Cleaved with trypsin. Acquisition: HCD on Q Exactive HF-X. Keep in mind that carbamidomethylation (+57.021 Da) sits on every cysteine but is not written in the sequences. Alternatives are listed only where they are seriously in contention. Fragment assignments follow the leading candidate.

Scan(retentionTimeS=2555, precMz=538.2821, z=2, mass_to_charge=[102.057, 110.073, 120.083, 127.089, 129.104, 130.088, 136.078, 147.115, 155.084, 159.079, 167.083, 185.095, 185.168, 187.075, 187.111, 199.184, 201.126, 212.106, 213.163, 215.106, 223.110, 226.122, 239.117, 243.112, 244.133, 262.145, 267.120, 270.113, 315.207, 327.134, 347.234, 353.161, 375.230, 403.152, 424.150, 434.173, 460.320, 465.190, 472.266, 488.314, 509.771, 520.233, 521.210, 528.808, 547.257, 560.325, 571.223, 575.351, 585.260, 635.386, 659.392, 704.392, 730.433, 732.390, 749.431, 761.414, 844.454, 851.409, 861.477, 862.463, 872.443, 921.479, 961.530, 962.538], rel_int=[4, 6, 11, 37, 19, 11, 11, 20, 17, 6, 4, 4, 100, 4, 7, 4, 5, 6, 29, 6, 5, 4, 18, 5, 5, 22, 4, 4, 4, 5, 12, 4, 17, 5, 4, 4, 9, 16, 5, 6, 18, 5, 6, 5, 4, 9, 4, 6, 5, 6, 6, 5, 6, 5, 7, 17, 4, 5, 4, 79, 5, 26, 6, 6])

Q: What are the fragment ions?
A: {"147.12": "y1", "262.15": "y2", "375.23": "y3", "488.31": "y4", "635.39": "y5", "749.43": "y6", "921.48": "y8", "509.77": "y9^2", "155.08": "b2", "212.11": "b3", "327.13": "b4", "129.10": "y1-H2O", "130.09": "y1-NH3", "244.13": "y2-H2O", "424.15": "b5-NH3", "571.22": "b6-NH3", "127.09": "a2", "270.11": "int(PGD)", "434.17": "int(GDNF)", "120.08": "Imm-F"}

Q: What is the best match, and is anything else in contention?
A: GPGDNFIIDK
Confidence in the match: 99%

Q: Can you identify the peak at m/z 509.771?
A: The peak at m/z 509.771 belongs to y9^2, i.e. the last 9 residues (PGDNFIIDK), charge 2+.